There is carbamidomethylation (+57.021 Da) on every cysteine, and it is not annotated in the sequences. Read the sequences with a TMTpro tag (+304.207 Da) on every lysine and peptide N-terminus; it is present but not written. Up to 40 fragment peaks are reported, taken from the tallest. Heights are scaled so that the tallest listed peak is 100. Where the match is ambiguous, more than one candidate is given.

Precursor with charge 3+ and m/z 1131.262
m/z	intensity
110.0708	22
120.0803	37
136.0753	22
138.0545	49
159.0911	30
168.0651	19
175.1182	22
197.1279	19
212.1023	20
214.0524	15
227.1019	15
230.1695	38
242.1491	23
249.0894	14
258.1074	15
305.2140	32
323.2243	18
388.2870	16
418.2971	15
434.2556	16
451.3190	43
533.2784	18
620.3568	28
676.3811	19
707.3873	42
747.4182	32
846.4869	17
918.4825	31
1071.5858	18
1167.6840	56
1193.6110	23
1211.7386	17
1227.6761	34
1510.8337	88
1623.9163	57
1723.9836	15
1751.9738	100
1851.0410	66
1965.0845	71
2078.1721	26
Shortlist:
1. SLDKN(deam)GTGQIQVNIQEWLQLTM(ox)YS (0.70)
2. SLDKN(deam)GTGQIQVNIQEW(ox)LQLTMYS (0.15)
Source protein: Calpain small subunit 1 (Capns1, O88456)
Species: Mus musculus
Interpreted peaks, taking the likeliest candidate:
ion	m/z
b_3	620.3568
b_5	1167.6840
b_9	1510.8337
b_10	1623.9163
b_11	1751.9738
b_12	1851.0410
b_13	1965.0845
b_14	2078.1721
a_11	1723.9836
int(QI)	242.1491
int(TM(ox))	249.0894
int(QE)	258.1074
immonium Y	136.0753
immonium W	159.0911
tag ion	305.2140

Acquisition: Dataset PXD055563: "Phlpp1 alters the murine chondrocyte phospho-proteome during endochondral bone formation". Source species: Mus musculus. Recorded for this sample: material: chondrocytes; extract: total protein (unenriched); fraction: 11. Digestion of the proteins employed trypsin. Acquisition was done on Orbitrap Fusion Lumos.